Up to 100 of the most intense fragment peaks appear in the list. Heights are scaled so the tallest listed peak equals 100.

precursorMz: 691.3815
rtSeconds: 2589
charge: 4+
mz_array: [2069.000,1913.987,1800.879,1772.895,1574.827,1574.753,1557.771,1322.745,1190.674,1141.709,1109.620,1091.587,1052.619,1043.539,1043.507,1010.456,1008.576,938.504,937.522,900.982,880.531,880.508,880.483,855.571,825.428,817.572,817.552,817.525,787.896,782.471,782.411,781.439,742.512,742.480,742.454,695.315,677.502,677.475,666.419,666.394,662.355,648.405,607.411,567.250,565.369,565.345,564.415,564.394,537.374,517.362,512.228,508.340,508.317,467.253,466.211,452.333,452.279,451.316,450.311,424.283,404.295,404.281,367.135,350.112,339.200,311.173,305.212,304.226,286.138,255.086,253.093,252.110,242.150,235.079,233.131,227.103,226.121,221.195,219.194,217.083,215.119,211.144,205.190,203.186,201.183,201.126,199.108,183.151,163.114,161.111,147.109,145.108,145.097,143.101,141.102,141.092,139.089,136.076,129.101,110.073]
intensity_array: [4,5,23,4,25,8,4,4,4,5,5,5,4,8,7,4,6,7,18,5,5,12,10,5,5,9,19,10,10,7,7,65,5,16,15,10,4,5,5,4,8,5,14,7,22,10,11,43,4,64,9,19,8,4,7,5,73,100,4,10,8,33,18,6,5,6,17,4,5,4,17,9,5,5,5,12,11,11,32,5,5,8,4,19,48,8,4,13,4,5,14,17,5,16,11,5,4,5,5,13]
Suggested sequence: (itraq8)-FITDVGATVNHDPEIGDLLK(itraq8), very high
Chemical formula: C110[13C]14H200N30[15N]2O38
Calculated monoisotopic mass: 2761.5112 Da
Intensity explained: 42%
Bonds covered: 15 of 19
Neutral mass: 2761.497 Da
Peak annotations:
451.316,y1
452.279,b1
781.439,b4
564.394,y2
1574.827,b12
1800.879,b14
565.369,b2
937.522,b6
367.135,int(NHD)
305.212,cleaved tag
110.073,imm H
880.508,b5
424.283,a1
787.896,b12 2+
1043.539,b17 2+
1008.576,b7
286.138,int(IGD)
677.475,y3
1091.587,b8-H2O
648.405,b3-H2O
666.419,b3
1109.620,b8
1913.987,b15
1557.771,b12-NH3
537.374,a2
1190.674,b9-H2O
2069.000,b17-NH3
1322.745,b10

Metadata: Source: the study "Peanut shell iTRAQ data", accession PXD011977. Sample origin: Arachis hypogaea. Experimental condition: run type: fraction series; material: shell; extract: high-pH reversed-phase peptide fraction; itraq channels: mixed treatment conditions. Digestion protease: trypsin. Instrument used: TripleTOF 5600.